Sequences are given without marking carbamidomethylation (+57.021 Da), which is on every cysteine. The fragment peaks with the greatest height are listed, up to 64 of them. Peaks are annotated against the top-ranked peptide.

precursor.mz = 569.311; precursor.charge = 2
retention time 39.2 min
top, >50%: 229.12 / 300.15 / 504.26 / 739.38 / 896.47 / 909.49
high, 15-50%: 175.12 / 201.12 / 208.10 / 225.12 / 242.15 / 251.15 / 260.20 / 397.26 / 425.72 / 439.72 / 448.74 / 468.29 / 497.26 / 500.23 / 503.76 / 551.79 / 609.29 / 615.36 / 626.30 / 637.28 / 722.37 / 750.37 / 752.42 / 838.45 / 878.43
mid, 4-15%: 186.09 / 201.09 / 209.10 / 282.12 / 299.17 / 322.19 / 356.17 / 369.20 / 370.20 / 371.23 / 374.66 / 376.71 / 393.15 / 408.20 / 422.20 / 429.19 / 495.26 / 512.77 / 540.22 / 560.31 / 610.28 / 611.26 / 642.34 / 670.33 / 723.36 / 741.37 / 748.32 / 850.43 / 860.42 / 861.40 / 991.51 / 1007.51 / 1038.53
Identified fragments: {"y(2)+": 260.20, "y(3)+": 397.26, "y(4)+": 468.29, "y(5)+": 615.36, "y(6)+": 752.42, "y(6)++": 376.71, "y(8)+": 896.47, "y(8)++": 448.74, "y(9)++": 512.77, "b(2)+": 242.15, "b(3)+": 299.17, "b(6)+": 670.33, "b(7)+": 741.37, "b(8)+": 878.43, "b(8)++": 439.72, "b(9)+": 991.51, "y(9)-NH3+": 1007.51, "y(9)-H2O++": 503.76, "y(9)-NH3++": 504.26, "b(2)-NH3+": 225.12, "b(7)-H2O+": 723.36, "b(8)-H2O+": 860.42, "b(8)-NH3+": 861.40, "a(6)+": 642.34, "a(8)+": 850.43, "precursor-H2O++": 560.31, "internal QG": 186.09, "internal AH": 209.10, "internal HL": 251.15, "internal GSH": 282.12, "internal AHL": 322.19, "internal HFA": 356.17, "internal GSHF": 429.19}
Sequences that fit: {"LQGSHFAHLK": "near certain, 99%"}
Elemental formula: C52H80N16O13
Monoisotopic mass: 1136.6091 Da
Share of listed intensity explained: 49%
Bonds covered: 9 of 9
Source protein: Crotonyl-CoA reductase (ccrA, Q5LXF6)
Location: 353-362
Organism: Ruegeria pomeroyi

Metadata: Species in the dataset: Alteromonas macleodii and Ruegeria pomeroyi DSS-3. Sample details: strain: DSS-3; material: cells; medium: glucose + acetate. Proteolytic enzyme: trypsin. Instrument used: Orbitrap Fusion.